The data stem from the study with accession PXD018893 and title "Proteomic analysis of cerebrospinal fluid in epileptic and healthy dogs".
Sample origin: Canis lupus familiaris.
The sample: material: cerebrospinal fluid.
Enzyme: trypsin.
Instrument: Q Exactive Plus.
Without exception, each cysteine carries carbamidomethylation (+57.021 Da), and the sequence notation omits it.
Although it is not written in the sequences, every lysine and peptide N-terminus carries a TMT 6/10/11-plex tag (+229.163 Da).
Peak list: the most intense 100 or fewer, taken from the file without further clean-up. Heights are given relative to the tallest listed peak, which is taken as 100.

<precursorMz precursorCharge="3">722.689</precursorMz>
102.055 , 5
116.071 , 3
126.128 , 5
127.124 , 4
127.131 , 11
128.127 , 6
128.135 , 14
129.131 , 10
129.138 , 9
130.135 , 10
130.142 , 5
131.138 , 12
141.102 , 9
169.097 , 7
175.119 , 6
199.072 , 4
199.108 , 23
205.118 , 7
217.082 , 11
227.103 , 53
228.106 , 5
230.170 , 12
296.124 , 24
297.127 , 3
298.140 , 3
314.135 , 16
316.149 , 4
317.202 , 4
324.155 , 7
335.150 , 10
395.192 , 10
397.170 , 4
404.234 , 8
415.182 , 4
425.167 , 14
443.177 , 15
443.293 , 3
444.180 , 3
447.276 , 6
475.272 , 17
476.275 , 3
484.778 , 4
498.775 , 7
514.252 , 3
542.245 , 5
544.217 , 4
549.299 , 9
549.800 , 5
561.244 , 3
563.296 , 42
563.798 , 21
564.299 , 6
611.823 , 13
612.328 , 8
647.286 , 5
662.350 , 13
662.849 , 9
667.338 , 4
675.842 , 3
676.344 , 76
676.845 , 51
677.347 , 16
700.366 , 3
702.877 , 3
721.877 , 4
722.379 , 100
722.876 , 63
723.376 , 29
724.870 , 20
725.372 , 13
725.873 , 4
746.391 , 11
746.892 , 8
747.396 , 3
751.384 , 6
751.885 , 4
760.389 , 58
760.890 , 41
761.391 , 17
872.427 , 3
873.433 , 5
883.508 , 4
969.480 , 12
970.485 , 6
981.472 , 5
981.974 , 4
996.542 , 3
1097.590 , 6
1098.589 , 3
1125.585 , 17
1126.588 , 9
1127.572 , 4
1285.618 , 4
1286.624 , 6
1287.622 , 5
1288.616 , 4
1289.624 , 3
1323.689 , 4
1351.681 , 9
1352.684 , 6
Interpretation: GRPQEAGAEPEPAPESEVS [0.99]
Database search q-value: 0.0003 | Measured neutral mass: 2165.045 Da | Order not shown by the fragments: G1-R2, P3-A8, P14-E15, S16-E17, V18-S19
Peak labels: 102.06 [Imm-E] | 126.13 [reporter] | 127.12 [reporter] | 127.13 [reporter] | 128.13 [reporter] | 128.14 [reporter] | 129.13 [reporter] | 129.14 [reporter] | 130.14 [reporter] | 130.14 [reporter] | 131.14 [reporter] | 141.10 [PA-CO internal] | 169.10 [PA internal] | 199.07 [ES-H2O internal] | 199.11 [EP-CO internal] | 205.12 [y2] | 217.08 [ES internal] | 227.10 [EP internal] | 228.11 [EP internal iso1] | 230.17 [whole tag] | 296.12 [PES-H2O internal] | 297.13 [PES-H2O internal iso1] | 298.14 [AEP internal] | 314.14 [PES internal] | 316.15 [y3-H2O] | 324.16 [PEP internal] | 395.19 [PEPA internal] | 443.18 [PESE internal] | 443.29 [b2] | 444.18 [PESE internal iso1] | 498.78 [b8(2+)] | 542.25 [PESEV internal] | 563.30 [b9(2+)] | 563.80 [b9(2+) iso1] | 564.30 [b9(2+) iso2] | 611.82 [b10(2+)] | 612.33 [b10(2+) iso1] | 647.29 [y6] | 667.34 [b11-H2O(2+)] | 676.34 [b11(2+)] | 676.85 [b11(2+) iso1] | 677.35 [b11(2+) iso2] | 724.87 [b12(2+)] | 725.37 [b12(2+) iso1] | 725.87 [b12(2+) iso2] | 751.38 [b13-H2O(2+)] | 751.89 [b13-H2O(2+) iso1] | 760.39 [b13(2+)] | 760.89 [b13(2+) iso1] | 761.39 [b13(2+) iso2] | 873.43 [b15(2+)] | 981.47 [b17(2+)] | 981.97 [b17(2+) iso1] | 996.54 [b8] | 1097.59 [a9] | 1098.59 [a9 iso1] | 1125.59 [b9] | 1126.59 [b9 iso1] | 1323.69 [a11] | 1351.68 [b11] | 1352.68 [b11 iso1]
Looks chimeric with: SSAPPITPECR (2+), giving 175.12 [y1] | 335.15 [y2] | 404.23 [b2] | 475.27 [b3] | 561.24 [y4] | 872.43 [y7] | 883.51 [b7] | 969.48 [y8]